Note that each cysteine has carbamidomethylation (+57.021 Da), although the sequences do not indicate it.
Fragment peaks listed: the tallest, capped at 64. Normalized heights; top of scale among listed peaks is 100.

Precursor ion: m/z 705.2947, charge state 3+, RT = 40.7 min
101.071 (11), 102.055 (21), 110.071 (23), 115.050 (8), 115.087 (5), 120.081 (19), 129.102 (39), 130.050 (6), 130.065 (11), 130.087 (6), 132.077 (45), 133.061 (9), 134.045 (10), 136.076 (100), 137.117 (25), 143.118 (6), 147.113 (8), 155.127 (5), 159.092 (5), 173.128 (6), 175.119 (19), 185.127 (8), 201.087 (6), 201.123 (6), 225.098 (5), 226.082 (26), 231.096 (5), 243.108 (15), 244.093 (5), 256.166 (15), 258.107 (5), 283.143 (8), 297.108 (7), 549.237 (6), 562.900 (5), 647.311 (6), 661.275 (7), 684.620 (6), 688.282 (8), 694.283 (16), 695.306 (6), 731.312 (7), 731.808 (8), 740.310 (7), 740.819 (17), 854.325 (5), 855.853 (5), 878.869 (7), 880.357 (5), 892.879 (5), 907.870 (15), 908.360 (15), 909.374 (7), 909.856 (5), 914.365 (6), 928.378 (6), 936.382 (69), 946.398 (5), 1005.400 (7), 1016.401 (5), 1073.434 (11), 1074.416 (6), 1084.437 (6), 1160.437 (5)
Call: NQGGYDRYSGGNYRDNYD
Chance of being right: 90%
PTMs: none; Intensity explained: 39%; Bond coverage: 7 of 17; From protein: RNA-binding protein 3 (RBM3, P98179); Stretches of unproven order: N1-Q2, G4-D6, R7-S9, G11-N16
Annotation:
101.071 11 imm. Q
102.055 21 none
110.071 23 none
115.050 8 none
115.087 5 none
120.081 19 none
129.102 39 none
130.050 6 none
130.065 11 none
130.087 6 none
132.077 45 none
133.061 9 none
134.045 10 y1
136.076 100 imm. Y
137.117 25 none
143.118 6 none
147.113 8 none
155.127 5 none
159.092 5 none
173.128 6 none
175.119 19 none
185.127 8 none
201.087 6 none
201.123 6 none
225.098 5 b2-H2O
226.082 26 b2-NH3
231.096 5 none
243.108 15 b2
244.093 5 none
256.166 15 none
258.107 5 none
283.143 8 none
297.108 7 y2
549.237 6 internal NYRD
562.900 5 none
647.311 6 none
661.275 7 none
684.620 6 none
688.282 8 none
694.283 16 none
695.306 6 none
731.312 7 y12-H2O++
731.808 8 y12-NH3++
740.310 7 y12++
740.819 17 none
854.325 5 none
855.853 5 none
878.869 7 none
880.357 5 none
892.879 5 none
907.870 15 y15++
908.360 15 none
909.374 7 b16++
909.856 5 none
914.365 6 none
928.378 6 none
936.382 69 y16++
946.398 5 none
1005.400 7 none
1016.401 5 y8
1073.434 11 y9
1074.416 6 none
1084.437 6 none
1160.437 5 none

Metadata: This one is from Homo sapiens. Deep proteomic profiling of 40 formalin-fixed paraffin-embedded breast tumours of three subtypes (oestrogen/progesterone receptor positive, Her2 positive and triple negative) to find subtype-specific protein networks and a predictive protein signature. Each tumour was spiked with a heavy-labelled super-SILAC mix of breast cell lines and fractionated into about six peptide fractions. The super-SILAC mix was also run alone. Sample conditions: material: breast tumour tissue (FFPE) spiked with super-SILAC mix. Ion dissociation was performed by HCD.